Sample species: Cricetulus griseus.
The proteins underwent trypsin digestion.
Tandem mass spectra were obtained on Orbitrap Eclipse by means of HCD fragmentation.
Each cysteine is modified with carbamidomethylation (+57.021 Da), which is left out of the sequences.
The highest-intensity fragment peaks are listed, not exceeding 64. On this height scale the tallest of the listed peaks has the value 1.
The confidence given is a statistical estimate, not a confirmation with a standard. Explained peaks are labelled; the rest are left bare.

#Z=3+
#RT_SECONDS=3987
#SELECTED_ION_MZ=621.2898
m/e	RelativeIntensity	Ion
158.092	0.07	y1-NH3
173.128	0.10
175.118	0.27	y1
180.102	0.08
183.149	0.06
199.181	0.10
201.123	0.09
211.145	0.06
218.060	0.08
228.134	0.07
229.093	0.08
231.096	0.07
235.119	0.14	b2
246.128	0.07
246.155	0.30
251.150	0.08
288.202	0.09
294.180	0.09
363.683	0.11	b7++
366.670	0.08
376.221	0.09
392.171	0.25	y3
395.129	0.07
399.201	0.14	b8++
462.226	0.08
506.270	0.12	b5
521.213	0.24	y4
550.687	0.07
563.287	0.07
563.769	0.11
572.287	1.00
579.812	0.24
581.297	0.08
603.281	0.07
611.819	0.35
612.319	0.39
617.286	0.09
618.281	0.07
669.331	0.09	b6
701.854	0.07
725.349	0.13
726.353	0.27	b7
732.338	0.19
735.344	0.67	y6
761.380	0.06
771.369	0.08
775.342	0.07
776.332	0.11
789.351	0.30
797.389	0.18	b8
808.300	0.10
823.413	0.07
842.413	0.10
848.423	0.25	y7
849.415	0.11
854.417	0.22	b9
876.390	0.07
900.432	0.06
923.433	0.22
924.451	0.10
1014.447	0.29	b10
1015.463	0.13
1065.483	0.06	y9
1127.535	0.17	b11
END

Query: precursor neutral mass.
Multiplying (m/z − 1.00728) by 3 gives a neutral mass of 1860.848 Da.

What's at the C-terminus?
Arginine, symbol R.

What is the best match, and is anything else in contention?
HPTGIYGAGCLITEGCR, probability 99%

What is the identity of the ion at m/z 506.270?
The signal at m/z 506.270 corresponds to b5, namely the first 5 residues (HPTGI), charge 1+.